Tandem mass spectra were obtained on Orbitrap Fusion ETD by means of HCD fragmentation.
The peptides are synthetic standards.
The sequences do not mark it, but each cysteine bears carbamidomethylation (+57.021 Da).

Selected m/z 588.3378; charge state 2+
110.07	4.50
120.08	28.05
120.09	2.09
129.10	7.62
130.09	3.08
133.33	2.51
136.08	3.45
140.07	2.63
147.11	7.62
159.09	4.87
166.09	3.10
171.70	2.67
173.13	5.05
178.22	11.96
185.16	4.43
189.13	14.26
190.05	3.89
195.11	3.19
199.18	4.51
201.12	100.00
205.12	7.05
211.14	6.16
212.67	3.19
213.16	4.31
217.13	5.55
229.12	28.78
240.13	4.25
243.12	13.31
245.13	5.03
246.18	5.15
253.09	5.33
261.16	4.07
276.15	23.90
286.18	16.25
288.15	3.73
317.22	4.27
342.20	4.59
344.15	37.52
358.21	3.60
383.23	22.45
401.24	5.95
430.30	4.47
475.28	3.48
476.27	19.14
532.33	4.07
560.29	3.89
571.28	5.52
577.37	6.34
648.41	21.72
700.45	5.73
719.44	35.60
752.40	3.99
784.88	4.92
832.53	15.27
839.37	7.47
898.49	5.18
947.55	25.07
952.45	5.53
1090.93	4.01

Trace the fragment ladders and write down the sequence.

A precursor at m/z 588.3378 with charge 2+ means a neutral mass of 1174.661 Da.

The y ions, taken from the C-terminus, build up from water plus a proton (19.018):
y1 147.11: +128.09 = K
y2 246.18: +99.07 = V
y3 317.22: +71.04 = A
y4 430.30: +113.08 = L/I
y5 577.37: +147.07 = F
y6 648.41: +71.04 = A
y7 719.44: +71.03 = A
y8 832.53: +113.09 = L/I
y9 947.55: +115.02 = D
Taking the last y ion from MH+ leaves 228.12 = a gap (could be D + L/I, or E + V, in either order)

b series, reading in from the N-terminus, initial value a proton (1.007):
b2 229.12: +228.11 = a gap (could be D + L/I, or E + V, or M + P, in either order)
b3 344.15: +115.03 = D

Result: [228.11 Da]DLAAFLAVK, incomplete where a mass is shown. L = Leu or Ile.

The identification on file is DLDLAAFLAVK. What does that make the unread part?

DL accounts for the 228.11 gap (calc. 228.111).
The whole peptide comes to 1174.660 Da, against 1174.661 measured.

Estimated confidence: 99%
Annotation: {"201.12": "a2", "344.15": "b3", "719.44": "y7", "229.12": "b2", "120.08": "imm F", "947.55": "y9", "648.41": "y6", "832.53": "y8", "147.11": "y1", "129.10": "y1-H2O", "577.37": "y5", "246.18": "y2", "342.20": "internal LDL", "430.30": "y4", "317.22": "y3", "261.16": "internal FL", "130.09": "y1-NH3"}